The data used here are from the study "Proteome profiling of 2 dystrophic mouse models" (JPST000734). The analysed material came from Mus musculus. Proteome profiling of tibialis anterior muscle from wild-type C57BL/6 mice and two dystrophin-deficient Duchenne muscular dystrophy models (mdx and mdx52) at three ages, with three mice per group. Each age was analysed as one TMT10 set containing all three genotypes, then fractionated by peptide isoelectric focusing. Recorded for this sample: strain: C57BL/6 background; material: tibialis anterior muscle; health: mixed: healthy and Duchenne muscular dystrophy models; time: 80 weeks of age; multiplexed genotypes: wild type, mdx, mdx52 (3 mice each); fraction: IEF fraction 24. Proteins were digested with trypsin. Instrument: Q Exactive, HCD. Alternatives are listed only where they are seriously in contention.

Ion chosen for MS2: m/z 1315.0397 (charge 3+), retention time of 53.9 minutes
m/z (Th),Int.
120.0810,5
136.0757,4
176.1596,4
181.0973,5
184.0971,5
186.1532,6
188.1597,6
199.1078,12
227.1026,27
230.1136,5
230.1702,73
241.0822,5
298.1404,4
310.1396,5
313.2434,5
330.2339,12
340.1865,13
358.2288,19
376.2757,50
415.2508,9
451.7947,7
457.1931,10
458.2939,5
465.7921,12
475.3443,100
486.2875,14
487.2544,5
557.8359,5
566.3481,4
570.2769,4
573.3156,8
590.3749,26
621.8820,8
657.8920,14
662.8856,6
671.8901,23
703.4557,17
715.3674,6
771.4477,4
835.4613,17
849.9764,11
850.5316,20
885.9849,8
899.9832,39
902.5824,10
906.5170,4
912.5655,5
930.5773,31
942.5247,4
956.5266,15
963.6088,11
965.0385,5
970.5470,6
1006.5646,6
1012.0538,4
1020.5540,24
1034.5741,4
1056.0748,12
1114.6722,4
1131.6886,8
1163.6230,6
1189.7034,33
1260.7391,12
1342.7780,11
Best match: [TMT6plex]-QGASK[TMT6plex]PSK[Succinyl]PTEEIQAVDTQEAPEIFLDVK[TMT6plex] (90%)
Elemental formula: C166[13C]12H287N38[15N]3O58
Calculated monoisotopic mass: 3942.1082 Da
Explained intensity: 83%
Protein: Titin (Ttn, A2ASS6)
Organism: Mus musculus
Neutral mass: 3942.097 Da
Order not fixed by the main ion series: P6-S7, P9-E11, V16-E20, P22-E23
Identified fragments: 376.2757 is y1 +K[TMT6plex] | 475.3443 is y2 +V | 590.3749 is y3 +D | 703.4557 is y4 +L | 850.5316 is y5 +F | 963.6088 is y6 +I | 1189.7034 is y8 +PE | 1260.7391 is y9 +A | 358.2288 is b1 +[TMT6plex]-Q | 415.2508 is b2 +G | 486.2875 is b3 +A | 573.3156 is b4 +S | 930.5773 is b5 +K[TMT6plex] | 465.7921 is b5++ | 1114.6722 is b7 +PS | 557.8359 is b7++ | 1342.7780 is b8 +K[Succinyl] | 671.8901 is b8++ | 835.4613 is b11++ +PTE | 899.9832 is b12++ +E | 956.5266 is b13++ +I | 1020.5540 is b14++ +Q | 1056.0748 is b15++ +A | 912.5655 is b5-H2O | 662.8856 is b8-H2O++ | 330.2339 is a1 | 458.2939 is a3 | 902.5824 is a5 | 181.0973 is int(PT-H2O) | 199.1078 is int(PT) | 227.1026 is int(PE) | 230.1136 is int(TQ) | 298.1404 is int(EAP) | 340.1865 is int(PEI) | 457.1931 is int(PTEE) | 487.2544 is int(PEIF) | 570.2769 is int(PTEEI) | 715.3674 is int(PEIFLD) | 120.0810 is F immonium | 230.1702 is tag ion